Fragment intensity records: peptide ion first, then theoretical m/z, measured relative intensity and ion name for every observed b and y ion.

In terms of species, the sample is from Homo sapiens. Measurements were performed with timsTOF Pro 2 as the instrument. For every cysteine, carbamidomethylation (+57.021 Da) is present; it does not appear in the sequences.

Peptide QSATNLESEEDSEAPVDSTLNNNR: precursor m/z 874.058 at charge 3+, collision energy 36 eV
1. 388.1827 = 53% "b4"
2. 403.2048 = 61% "y3"
3. 502.2256 = 53% "b5"
4. 517.2477 = 65% "y4"
5. 565.2834 = 100% "y10++"
6. 600.8020 = 53% "y11++"
7. 615.3097 = 40% "b6"
8. 630.3318 = 43% "y5"
9. 665.3233 = 89% "y12++"
10. 708.8393 = 51% "y13++"
11. 731.3795 = 67% "y6"
12. 744.3522 = 47% "b7"
13. 818.4115 = 44% "y7"
14. 830.8741 = 73% "y15++"
15. 933.4385 = 40% "y8"
16. 1032.5068 = 31% "y9"
17. 1129.5596 = 45% "y10"
18. 1200.5967 = 36% "y11"
19. 1204.4965 = 50% "b11"
20. 1291.5284 = 22% "b12"
21. 1420.5710 = 50% "b13"
22. 1491.6082 = 43% "b14"

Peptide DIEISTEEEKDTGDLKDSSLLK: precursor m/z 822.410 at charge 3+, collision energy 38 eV
1. 229.1183 = 47% "b2"
2. 358.1609 = 65% "b3"
3. 373.2809 = 49% "y3"
4. 452.2791 = 100% "y8++"
5. 471.2449 = 27% "b4"
6. 547.3450 = 73% "y5"
7. 588.8271 = 42% "y11++"
8. 659.3246 = 41% "b6"
9. 710.3881 = 78% "y13++"
10. 774.9094 = 50% "y14++"
11. 902.4283 = 19% "b16++"
12. 903.5510 = 44% "y8"
13. 917.4099 = 16% "b8"
14. 997.9919 = 68% "y18++"
15. 1003.4578 = 50% "b18++"
16. 1054.5339 = 42% "y19++"
17. 1119.0552 = 65% "y20++"
18. 1160.0580 = 59% "b21++"

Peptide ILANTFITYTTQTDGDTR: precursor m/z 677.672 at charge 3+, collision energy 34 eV
1. 276.1666 = 52% "y2"
2. 298.2125 = 53% "b3"
3. 391.1936 = 40% "y3"
4. 448.2150 = 48% "y4"
5. 513.3031 = 56% "b5"
6. 563.2420 = 45% "y5"
7. 579.2571 = 40% "y10++"
8. 629.7809 = 43% "y11++"
9. 660.3715 = 32% "b6"
10. 664.2897 = 75% "y6"
11. 773.4556 = 28% "b7"
12. 792.3483 = 87% "y7"
13. 810.3810 = 56% "y14++"
14. 874.5033 = 38% "b8"
15. 893.3959 = 100% "y8"
16. 902.9210 = 43% "y16++"
17. 994.4436 = 30% "y9"
18. 1037.5667 = 39% "b9"
19. 1258.5546 = 33% "y11"

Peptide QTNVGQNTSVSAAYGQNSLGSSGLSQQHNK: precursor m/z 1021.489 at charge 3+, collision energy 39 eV
1. 398.2146 = 67% "y3"
2. 443.2249 = 36% "b4"
3. 500.2463 = 71% "b5"
4. 526.2732 = 88% "y4"
5. 741.3638 = 76% "y6"
6. 792.8899 = 70% "y15++"
7. 843.3955 = 63% "b8"
8. 938.4508 = 87% "y18++"
9. 1017.4854 = 100% "y20++"
10. 1029.4960 = 69% "b10"
11. 1067.0197 = 52% "y21++"
12. 1342.6710 = 46% "y13"

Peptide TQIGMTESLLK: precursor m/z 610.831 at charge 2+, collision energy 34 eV
1. 230.1135 = 83% "b2"
2. 343.1976 = 58% "b3"
3. 460.3130 = 33% "y4"
4. 531.2595 = 41% "b5"
5. 589.3555 = 47% "y5"
6. 632.3073 = 27% "b6"
7. 690.4033 = 95% "y6"
8. 821.4437 = 40% "y7"
9. 878.4652 = 100% "y8"
10. 991.5493 = 84% "y9"

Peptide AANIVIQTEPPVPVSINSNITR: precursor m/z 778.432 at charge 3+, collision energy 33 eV
1. 257.1244 = 58% "b3"
2. 370.2085 = 53% "b4"
3. 452.7460 = 62% "y8++"
4. 469.2769 = 83% "b5"
5. 503.2936 = 45% "y4"
6. 550.8066 = 100% "y10++"
7. 582.3610 = 43% "b6"
8. 590.3256 = 31% "y5"
9. 697.3936 = 93% "y13++"
10. 704.3686 = 51% "y6"
11. 710.4196 = 72% "b7"
12. 811.4672 = 32% "b8"
13. 812.4387 = 41% "y15++"
14. 817.4526 = 59% "y7"
15. 876.4680 = 70% "y16++"
16. 904.4847 = 94% "y8"
17. 940.5098 = 40% "b9"
18. 1003.5531 = 20% "y9"
19. 1037.5626 = 13% "b10"
20. 1100.6058 = 40% "y10"
21. 1199.6743 = 38% "y11"

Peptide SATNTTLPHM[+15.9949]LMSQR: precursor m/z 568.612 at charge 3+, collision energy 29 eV
1. 390.2096 = 57% "y3"
2. 391.1884 = 78% "y6++"
3. 459.7178 = 100% "y7++"
4. 508.2442 = 94% "y8++"
5. 521.2501 = 56% "y4"
6. 564.7863 = 42% "y9++"
7. 634.3341 = 69% "y5"
8. 665.8339 = 66% "y11++"
9. 689.3464 = 59% "b7"
10. 722.8554 = 94% "y12++"
11. 773.3793 = 98% "y13++"
12. 781.3695 = 56% "y6"
13. 1015.4812 = 35% "y8"